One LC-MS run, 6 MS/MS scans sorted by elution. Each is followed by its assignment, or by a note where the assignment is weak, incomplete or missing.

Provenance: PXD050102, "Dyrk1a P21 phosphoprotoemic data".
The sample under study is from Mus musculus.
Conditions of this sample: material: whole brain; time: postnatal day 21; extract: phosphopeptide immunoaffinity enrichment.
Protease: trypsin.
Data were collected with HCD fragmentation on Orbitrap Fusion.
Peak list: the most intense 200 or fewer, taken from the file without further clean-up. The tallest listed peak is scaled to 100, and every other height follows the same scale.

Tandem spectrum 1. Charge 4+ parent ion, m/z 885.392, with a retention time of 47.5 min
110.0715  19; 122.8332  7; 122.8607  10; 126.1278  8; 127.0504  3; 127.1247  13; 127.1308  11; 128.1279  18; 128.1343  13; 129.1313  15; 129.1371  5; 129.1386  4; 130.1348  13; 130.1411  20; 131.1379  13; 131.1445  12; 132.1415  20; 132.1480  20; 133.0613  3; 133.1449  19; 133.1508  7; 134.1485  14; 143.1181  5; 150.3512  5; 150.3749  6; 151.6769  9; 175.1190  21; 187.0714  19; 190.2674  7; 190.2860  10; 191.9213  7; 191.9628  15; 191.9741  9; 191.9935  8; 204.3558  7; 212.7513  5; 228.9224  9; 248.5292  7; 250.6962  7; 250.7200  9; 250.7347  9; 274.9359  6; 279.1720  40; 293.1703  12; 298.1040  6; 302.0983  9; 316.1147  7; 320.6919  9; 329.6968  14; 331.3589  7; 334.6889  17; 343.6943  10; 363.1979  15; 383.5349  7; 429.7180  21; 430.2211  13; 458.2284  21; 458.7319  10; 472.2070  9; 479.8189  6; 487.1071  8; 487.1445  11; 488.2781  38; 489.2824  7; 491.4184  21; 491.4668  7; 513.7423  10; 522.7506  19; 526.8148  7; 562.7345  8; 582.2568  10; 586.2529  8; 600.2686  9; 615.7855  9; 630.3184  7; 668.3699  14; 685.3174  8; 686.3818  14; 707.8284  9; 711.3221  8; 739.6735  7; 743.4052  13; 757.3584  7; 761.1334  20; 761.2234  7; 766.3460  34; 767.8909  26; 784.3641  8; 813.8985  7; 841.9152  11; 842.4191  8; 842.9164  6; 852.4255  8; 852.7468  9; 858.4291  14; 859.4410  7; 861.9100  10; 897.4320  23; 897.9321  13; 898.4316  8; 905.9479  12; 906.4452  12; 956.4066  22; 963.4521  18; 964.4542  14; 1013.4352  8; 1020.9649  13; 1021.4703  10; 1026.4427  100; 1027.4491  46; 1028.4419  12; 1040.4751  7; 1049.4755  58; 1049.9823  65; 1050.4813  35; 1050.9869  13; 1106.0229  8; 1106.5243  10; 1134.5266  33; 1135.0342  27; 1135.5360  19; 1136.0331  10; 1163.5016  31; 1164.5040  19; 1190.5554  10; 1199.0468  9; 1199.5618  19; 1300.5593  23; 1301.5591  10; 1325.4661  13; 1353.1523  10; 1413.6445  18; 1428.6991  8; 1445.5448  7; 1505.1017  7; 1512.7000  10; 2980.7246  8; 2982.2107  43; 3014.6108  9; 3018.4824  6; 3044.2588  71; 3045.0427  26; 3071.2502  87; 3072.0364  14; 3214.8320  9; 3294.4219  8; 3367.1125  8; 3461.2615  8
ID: [TMTpro]-GGS[Phospho]PTGDGEEGLGDDQGLVIHHPAEEQC[Carbamidomethyl]HR
P(correct): 99%
Could also be: none
PTMs: a TMTpro tag on the N-terminus, phosphorylation on S3 and carbamidomethylation on C28; Matched intensity: 53%
Annotated peaks: 110.0715 imm H, 126.1278 reporter, 127.1247 reporter, 127.1308 reporter, 128.1279 reporter, 128.1343 reporter, 129.1313 reporter, 129.1371 reporter, 129.1386 reporter, 130.1348 reporter, 130.1411 reporter, 131.1379 reporter, 131.1445 reporter, 132.1415 reporter, 132.1480 reporter, 133.1449 reporter, 133.1508 reporter, 134.1485 reporter, 175.1190 y1, 298.1040 int. GEE-H2O, 302.0983 int. DGE, 316.1147 int. GEE, 472.2070 y3, 488.2781 b3-H3PO4, 489.2824 b3-H3PO4+i, 582.2568 y9(2+), 586.2529 b3, 600.2686 y4, 686.3818 b5-H3PO4, 743.4052 b6-H3PO4, 766.3460 b5-H2O, 784.3641 b5, 841.9152 y14(2+), 842.4191 y14(2+)+i, 842.9164 y14(2+)+2i, 858.4291 b7-H3PO4, 897.4320 y15-NH3(2+), 897.9321 y15-NH3(2+)+i, 898.4316 y15-NH3(2+)+2i, 905.9479 y15(2+), 906.4452 y15(2+)+i, 956.4066 b7, 963.4521 y16(2+), 1013.4352 b8, 1020.9649 y17(2+), 1021.4703 y17(2+)+i, 1026.4427 y8, 1027.4491 y8+i, 1040.4751 y18-H2O(2+), 1049.4755 y18(2+), 1049.9823 y18(2+)+i, 1050.4813 y18(2+)+2i, 1050.9869 y18(2+)+3i, 1106.0229 y19(2+), 1106.5243 y19(2+)+i, 1134.5266 y20(2+), 1135.0342 y20(2+)+i, 1135.5360 y20(2+)+2i, 1136.0331 y20(2+)+3i, 1163.5016 y9, 1164.5040 y9+i, 1190.5554 y21-NH3(2+), 1199.0468 y21(2+), 1300.5593 y10, 1301.5591 y10+i, 1413.6445 y11, 1512.7000 y12

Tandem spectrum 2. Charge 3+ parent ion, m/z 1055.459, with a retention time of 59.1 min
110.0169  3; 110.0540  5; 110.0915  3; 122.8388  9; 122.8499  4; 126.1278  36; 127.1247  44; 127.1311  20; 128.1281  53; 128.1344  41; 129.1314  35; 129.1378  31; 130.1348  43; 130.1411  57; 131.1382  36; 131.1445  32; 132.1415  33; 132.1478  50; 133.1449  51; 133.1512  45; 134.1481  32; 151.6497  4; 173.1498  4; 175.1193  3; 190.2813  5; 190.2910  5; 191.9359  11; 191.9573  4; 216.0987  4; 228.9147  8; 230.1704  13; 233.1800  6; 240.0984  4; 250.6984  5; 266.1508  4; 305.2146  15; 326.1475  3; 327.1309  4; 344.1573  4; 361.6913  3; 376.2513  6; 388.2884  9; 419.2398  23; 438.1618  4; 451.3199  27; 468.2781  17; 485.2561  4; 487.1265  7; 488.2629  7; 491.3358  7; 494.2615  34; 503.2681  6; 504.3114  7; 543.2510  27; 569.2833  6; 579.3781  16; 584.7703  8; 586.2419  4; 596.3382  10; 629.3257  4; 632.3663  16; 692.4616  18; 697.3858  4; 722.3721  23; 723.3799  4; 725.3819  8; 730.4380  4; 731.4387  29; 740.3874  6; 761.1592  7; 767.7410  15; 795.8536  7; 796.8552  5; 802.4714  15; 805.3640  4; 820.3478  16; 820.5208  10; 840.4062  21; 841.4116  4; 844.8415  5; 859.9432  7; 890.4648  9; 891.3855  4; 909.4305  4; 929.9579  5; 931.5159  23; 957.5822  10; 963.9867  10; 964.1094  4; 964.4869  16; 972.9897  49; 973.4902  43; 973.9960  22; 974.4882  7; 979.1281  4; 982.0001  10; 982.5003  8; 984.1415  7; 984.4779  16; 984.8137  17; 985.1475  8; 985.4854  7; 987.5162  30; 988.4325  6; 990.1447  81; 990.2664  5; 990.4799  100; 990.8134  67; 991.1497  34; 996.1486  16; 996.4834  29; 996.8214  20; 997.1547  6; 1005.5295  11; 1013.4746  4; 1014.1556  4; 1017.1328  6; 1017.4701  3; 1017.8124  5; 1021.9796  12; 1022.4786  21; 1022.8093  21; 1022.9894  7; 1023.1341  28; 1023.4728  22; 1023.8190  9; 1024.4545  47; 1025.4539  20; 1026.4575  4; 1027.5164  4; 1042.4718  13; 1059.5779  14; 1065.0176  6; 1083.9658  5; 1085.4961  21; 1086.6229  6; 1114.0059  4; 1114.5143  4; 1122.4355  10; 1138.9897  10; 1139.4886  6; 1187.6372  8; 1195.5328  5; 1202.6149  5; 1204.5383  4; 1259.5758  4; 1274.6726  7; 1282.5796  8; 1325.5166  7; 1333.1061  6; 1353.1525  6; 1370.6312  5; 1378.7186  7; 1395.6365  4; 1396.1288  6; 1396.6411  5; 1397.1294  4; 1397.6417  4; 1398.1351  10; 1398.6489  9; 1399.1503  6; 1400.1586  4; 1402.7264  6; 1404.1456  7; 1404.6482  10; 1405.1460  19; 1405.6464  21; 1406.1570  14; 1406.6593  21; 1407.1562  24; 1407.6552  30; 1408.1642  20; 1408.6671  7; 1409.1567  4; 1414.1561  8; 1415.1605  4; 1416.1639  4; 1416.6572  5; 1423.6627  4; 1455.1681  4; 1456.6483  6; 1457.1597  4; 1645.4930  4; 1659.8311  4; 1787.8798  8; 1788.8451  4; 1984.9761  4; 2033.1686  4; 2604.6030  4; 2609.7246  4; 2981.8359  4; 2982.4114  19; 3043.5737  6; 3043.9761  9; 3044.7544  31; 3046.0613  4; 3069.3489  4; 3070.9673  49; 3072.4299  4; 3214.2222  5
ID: [TMTpro]-YQEDS[Phospho]DPERS[Phospho]DYEEHQLQK[TMTpro]
P(correct): 99%
Could also be: none
PTMs: a TMTpro tag on the N-terminus, phosphorylation on S5, phosphorylation on S10 and a TMTpro tag on K19; Matched intensity: 39%
Annotated peaks: 126.1278 reporter, 127.1247 reporter, 127.1311 reporter, 128.1281 reporter, 128.1344 reporter, 129.1314 reporter, 129.1378 reporter, 130.1348 reporter, 130.1411 reporter, 131.1382 reporter, 131.1445 reporter, 132.1415 reporter, 132.1478 reporter, 133.1449 reporter, 133.1512 reporter, 134.1481 reporter, 305.2146 cleaved tag, 451.3199 y1, 468.2781 b1, 579.3781 y2, 596.3382 b2, 692.4616 y3, 697.3858 a3, 725.3819 b3, 820.5208 y4, 840.4062 b4, 841.4116 b4+i, 844.8415 b11-H3PO4(2+), 859.9432 y11-H3PO4(2+), 909.4305 b5-H3PO4, 957.5822 y5, 972.9897 y13-H3PO4(2+), 973.4902 y13-H3PO4(2+)+i, 973.9960 y13-H3PO4(2+)+2i, 1013.4746 y13-NH3(2+), 1021.9796 y13(2+), 1022.4786 y13(2+)+i, 1022.9894 y13(2+)+2i, 1024.4545 b6-H3PO4, 1025.4539 b6-H3PO4+i, 1026.4575 b6-H3PO4+2i, 1086.6229 y6, 1114.0059 y15-H3PO4(2+), 1114.5143 y15-H3PO4(2+)+i, 1122.4355 b6, 1378.7186 y8

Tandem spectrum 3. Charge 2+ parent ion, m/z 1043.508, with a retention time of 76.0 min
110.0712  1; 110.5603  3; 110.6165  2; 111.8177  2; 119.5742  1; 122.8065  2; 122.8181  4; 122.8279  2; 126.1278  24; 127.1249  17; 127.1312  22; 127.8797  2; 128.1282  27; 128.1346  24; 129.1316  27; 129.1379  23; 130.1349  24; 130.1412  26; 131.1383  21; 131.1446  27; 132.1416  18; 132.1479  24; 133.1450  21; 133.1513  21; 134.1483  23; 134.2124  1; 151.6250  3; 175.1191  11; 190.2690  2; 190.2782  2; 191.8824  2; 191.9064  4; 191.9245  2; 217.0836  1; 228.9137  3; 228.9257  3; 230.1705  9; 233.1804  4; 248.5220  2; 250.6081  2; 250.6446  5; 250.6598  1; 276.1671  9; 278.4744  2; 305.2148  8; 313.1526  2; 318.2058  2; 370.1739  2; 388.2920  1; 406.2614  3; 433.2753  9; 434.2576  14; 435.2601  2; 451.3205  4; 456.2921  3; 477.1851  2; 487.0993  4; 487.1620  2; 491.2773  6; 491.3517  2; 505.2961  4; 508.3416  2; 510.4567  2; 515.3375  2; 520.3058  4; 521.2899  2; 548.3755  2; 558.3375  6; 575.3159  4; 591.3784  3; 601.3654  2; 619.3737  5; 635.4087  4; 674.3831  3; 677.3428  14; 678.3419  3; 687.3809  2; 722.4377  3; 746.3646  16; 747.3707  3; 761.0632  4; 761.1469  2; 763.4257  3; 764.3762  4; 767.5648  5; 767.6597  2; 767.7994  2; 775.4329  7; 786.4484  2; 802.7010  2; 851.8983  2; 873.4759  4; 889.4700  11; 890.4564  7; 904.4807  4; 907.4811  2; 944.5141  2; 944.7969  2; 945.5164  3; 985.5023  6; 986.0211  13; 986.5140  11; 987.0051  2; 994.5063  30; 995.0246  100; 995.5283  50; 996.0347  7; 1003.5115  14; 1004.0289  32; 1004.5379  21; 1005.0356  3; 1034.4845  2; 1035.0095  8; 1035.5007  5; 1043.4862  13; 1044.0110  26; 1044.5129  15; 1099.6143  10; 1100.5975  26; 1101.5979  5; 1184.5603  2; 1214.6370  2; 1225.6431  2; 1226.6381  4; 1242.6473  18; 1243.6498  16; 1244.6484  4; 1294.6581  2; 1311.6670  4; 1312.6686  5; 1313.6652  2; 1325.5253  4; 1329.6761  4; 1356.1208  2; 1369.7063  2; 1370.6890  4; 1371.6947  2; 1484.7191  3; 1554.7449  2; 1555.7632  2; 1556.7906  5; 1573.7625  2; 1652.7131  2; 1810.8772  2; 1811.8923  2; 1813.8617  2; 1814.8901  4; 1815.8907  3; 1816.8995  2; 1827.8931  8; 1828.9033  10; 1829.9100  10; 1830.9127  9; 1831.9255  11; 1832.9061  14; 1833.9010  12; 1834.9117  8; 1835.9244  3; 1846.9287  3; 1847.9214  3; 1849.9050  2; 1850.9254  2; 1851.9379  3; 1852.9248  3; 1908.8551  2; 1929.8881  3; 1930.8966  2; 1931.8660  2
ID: [TMTpro]-EAGDS[Phospho]PNSASVEAALQR
P(correct): 85%
Could also be: [TMTpro]-EAGDSPNS[Phospho]ASVEAALQR, 5%
The fragments leave the site open.
PTMs: a TMTpro tag on the N-terminus and phosphorylation on S5; Matched intensity: 43%
Annotated peaks for the leading candidate: 126.1278 reporter, 127.1249 reporter, 127.1312 reporter, 128.1282 reporter, 128.1346 reporter, 129.1316 reporter, 129.1379 reporter, 130.1349 reporter, 130.1412 reporter, 131.1383 reporter, 131.1446 reporter, 132.1416 reporter, 132.1479 reporter, 133.1450 reporter, 133.1513 reporter, 134.1483 reporter, 175.1191 y1, 305.2148 cleaved tag, 370.1739 int. PNSA, 406.2614 a1, 434.2576 b1, 435.2601 b1+i, 505.2961 b2, 558.3375 y5, 677.3428 b4, 678.3419 b4+i, 687.3809 y6, 746.3646 b5-H3PO4, 747.3707 b5-H3PO4+i, 786.4484 y7, 873.4759 y8, 944.5141 y9, 945.5164 y9+i, 994.5063 precursor-H3PO4(2+), 1034.4845 precursor-H2O(2+), 1242.6473 y12, 1243.6498 y12+i, 1244.6484 y12+2i, 1311.6670 y13-H3PO4, 1312.6686 y13-H3PO4+i, 1313.6652 y13-H3PO4+2i, 1554.7449 y16-H3PO4, 1652.7131 y16

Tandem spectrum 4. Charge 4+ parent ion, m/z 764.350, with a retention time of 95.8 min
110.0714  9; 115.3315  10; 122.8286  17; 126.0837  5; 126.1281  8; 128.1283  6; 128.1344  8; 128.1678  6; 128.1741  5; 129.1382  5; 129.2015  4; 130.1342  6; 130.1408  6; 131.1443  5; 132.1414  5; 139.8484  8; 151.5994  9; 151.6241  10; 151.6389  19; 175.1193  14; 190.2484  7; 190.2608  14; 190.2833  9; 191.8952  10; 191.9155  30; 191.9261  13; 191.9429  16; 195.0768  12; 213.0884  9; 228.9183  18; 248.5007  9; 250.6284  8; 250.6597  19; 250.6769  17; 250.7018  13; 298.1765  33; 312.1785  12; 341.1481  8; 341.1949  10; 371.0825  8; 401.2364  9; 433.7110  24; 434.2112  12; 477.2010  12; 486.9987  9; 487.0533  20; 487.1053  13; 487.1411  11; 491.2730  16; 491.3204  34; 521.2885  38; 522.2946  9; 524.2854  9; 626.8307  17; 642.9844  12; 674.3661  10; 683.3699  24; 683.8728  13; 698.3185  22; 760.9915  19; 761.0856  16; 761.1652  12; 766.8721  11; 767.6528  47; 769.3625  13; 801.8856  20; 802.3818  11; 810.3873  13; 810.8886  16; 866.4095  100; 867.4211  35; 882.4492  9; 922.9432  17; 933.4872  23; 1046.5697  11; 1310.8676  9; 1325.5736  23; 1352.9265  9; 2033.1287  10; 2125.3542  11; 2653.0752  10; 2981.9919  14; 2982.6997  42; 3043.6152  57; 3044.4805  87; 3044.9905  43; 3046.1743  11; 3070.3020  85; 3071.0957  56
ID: [TMTpro]-TDPSLDLHS[Phospho]LS[Phospho]SIETQPAQEEHR
P(correct): 80%
Could also be: [TMTpro]-TDPSLDLHS[Phospho]LSS[Phospho]IETQPAQEEHR, 15%
The fragments leave the site open.
Annotated peaks for the leading candidate: 110.0714 imm H, 126.1281 reporter, 128.1283 reporter, 128.1344 reporter, 129.1382 reporter, 130.1342 reporter, 130.1408 reporter, 131.1443 reporter, 132.1414 reporter, 175.1193 y1, 298.1765 int. PSL, 312.1785 y2, 341.1481 y5-NH3(2+), 433.7110 y7(2+), 434.2112 y7(2+)+i, 521.2885 b2, 522.2946 b2+i, 626.8307 b9-H3PO4(2+), 683.3699 b10-H3PO4(2+), 683.8728 b10-H3PO4(2+)+i, 698.3185 y5, 766.8721 b11-H3PO4(2+), 769.3625 y6, 810.3873 b12-H3PO4(2+), 810.8886 b12-H3PO4(2+)+i, 866.4095 y7, 933.4872 b6, 1046.5697 b7

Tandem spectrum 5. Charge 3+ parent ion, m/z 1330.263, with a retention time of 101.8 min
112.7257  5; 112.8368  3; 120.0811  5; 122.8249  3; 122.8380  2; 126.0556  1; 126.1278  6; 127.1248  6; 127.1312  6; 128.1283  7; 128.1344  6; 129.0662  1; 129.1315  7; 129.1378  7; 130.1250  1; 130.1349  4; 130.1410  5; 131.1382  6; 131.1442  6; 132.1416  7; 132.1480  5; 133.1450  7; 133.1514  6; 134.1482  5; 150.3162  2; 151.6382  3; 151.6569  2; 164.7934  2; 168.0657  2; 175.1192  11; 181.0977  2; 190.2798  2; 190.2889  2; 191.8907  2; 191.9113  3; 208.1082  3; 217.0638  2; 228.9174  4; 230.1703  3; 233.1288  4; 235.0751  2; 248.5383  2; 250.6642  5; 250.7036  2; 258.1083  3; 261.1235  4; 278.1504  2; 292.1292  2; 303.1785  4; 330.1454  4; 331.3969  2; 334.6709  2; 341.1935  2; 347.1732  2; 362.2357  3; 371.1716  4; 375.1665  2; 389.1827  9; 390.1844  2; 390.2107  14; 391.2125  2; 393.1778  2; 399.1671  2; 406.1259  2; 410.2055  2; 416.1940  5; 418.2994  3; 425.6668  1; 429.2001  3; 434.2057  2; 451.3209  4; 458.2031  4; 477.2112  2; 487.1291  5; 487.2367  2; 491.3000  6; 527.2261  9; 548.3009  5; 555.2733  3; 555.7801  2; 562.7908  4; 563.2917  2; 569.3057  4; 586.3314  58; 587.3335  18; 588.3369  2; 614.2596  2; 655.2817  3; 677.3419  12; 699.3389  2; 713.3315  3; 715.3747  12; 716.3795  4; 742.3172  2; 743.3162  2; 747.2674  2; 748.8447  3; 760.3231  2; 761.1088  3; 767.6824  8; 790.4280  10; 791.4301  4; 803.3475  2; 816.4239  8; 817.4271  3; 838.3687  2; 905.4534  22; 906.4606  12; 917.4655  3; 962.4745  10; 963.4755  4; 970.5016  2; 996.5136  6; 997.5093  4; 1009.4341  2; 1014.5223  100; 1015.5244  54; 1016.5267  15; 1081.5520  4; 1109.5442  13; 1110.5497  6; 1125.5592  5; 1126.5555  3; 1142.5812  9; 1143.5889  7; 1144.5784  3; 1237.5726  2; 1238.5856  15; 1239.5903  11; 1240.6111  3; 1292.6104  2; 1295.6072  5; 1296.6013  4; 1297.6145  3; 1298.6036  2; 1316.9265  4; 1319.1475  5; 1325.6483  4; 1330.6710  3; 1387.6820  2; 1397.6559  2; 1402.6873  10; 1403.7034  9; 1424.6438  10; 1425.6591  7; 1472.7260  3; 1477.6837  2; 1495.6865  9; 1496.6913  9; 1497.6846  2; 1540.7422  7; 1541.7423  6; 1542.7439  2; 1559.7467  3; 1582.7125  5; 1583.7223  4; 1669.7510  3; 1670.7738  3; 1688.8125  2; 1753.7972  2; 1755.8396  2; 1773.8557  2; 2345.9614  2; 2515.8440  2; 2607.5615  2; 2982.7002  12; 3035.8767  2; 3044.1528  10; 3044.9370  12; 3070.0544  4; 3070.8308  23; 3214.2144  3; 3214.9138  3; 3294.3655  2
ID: [TMTpro]-GGEELDGFEGEASSTSM[Oxidation]ISGASS[Phospho]PYQPTTEPVSQR
P(correct): 45%
Could also be: [TMTpro]-GGEELDGFEGEASSTSM[Oxidation]IS[Phospho]GASSPYQPTTEPVSQR, 25%; [TMTpro]-GGEELDGFEGEASSTS[Phospho]M[Oxidation]ISGASSPYQPTTEPVSQR, 10%; [TMTpro]-GGEELDGFEGEASSTSM[Oxidation]ISGAS[Phospho]SPYQPTTEPVSQR, 10%
The fragments leave the site open.
Annotated peaks for the leading candidate: 120.0811 imm F, 126.1278 reporter, 127.1248 reporter, 127.1312 reporter, 128.1283 reporter, 128.1344 reporter, 129.0662 int. GA, 129.1315 reporter, 129.1378 reporter, 130.1349 reporter, 130.1410 reporter, 131.1382 reporter, 131.1442 reporter, 132.1416 reporter, 132.1480 reporter, 133.1450 reporter, 133.1514 reporter, 134.1482 reporter, 175.1192 y1, 217.0638 int. SM[Oxidation]-H2O, 233.1288 int. PY-CO, 235.0751 int. SM[Oxidation], 258.1083 int. GEA, 261.1235 int. PY, 292.1292 int. YQ, 303.1785 y2, 362.2357 b1, 389.1827 int. PYQ, 390.1844 int. PYQ+i, 390.2107 y3, 391.2125 y3+i, 429.2001 int. GEEL, 548.3009 b3, 562.7908 y10-H2O(2+), 563.2917 y10-H2O(2+)+i, 569.3057 y5-NH3, 586.3314 y5, 587.3335 y5+i, 588.3369 y5+2i, 677.3419 b4, 715.3747 y6, 716.3795 y6+i, 790.4280 b5, 791.4301 b5+i, 816.4239 y7, 817.4271 y7+i, 905.4534 b6, 906.4606 b6+i, 917.4655 y8, 962.4745 b7, 963.4755 b7+i, 996.5136 y9-H2O, 997.5093 y9-H2O+i, 1014.5223 y9, 1015.5244 y9+i, 1016.5267 y9+2i, 1081.5520 a8, 1109.5442 b8, 1110.5497 b8+i, 1125.5592 y10-NH3, 1126.5555 y10-NH3+i, 1142.5812 y10, 1143.5889 y10+i, 1238.5856 b9, 1239.5903 b9+i, 1295.6072 b10, 1296.6013 b10+i, 1297.6145 b10+2i, 1402.6873 y12, 1424.6438 b11, 1425.6591 b11+i, 1477.6837 b12-H2O, 1495.6865 b12, 1496.6913 b12+i, 1497.6846 b12+2i, 1582.7125 b13, 1583.7223 b13+i, 1669.7510 b14

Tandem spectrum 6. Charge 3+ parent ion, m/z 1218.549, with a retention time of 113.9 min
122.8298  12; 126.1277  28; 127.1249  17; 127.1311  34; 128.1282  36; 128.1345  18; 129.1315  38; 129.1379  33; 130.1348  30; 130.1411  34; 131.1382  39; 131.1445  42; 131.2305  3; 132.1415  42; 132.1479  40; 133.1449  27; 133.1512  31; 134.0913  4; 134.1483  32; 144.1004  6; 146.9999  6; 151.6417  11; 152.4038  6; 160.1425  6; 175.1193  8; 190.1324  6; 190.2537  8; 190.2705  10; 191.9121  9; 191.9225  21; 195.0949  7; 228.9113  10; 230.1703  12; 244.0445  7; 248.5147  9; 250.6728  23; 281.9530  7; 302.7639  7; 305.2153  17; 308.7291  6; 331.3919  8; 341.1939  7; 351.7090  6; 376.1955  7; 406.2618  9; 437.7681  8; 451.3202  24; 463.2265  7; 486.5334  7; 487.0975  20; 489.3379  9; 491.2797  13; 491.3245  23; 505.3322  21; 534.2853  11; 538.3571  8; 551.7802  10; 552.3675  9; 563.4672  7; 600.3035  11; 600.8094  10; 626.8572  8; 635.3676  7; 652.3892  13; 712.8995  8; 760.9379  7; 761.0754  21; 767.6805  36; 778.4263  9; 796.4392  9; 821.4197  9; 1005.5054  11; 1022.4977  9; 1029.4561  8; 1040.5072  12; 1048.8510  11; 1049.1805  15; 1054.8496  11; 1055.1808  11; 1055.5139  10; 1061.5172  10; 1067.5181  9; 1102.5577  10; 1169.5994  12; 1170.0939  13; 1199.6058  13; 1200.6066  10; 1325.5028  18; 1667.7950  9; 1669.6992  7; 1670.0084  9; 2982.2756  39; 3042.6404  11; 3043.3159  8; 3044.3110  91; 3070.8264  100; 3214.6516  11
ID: [TMTpro]-AIQAGC[Carbamidomethyl]S[Phospho]QEEDSVSLQSLS[Phospho]PPPSTGSLSNSR
P(correct): 35%
Could also be: [TMTpro]-AIQAGC[Carbamidomethyl]S[Phospho]QEEDSVSLQS[Phospho]LSPPPSTGSLSNSR, 10%; [TMTpro]-AIQAGC[Carbamidomethyl]S[Phospho]QEEDS[Phospho]VSLQSLSPPPSTGSLSNSR, 10%; [TMTpro]-AIQAGC[Carbamidomethyl]S[Phospho]QEEDSVS[Phospho]LQSLSPPPSTGSLSNSR, 10%; another sequence or form, 35%
The fragments leave the site open.
Annotated peaks for the leading candidate: 126.1277 reporter, 127.1249 reporter, 127.1311 reporter, 128.1282 reporter, 128.1345 reporter, 129.1315 reporter, 129.1379 reporter, 130.1348 reporter, 130.1411 reporter, 131.1382 reporter, 131.1445 reporter, 132.1415 reporter, 132.1479 reporter, 133.1449 reporter, 133.1512 reporter, 134.1483 reporter, 175.1193 y1, 305.2153 cleaved tag, 376.1955 y3, 463.2265 y4, 489.3379 b2, 551.7802 y11(2+), 600.3035 y12(2+), 600.8094 y12(2+)+i, 821.4197 y8, 1005.5054 y10, 1102.5577 y11, 1199.6058 y12, 1200.6066 y12+i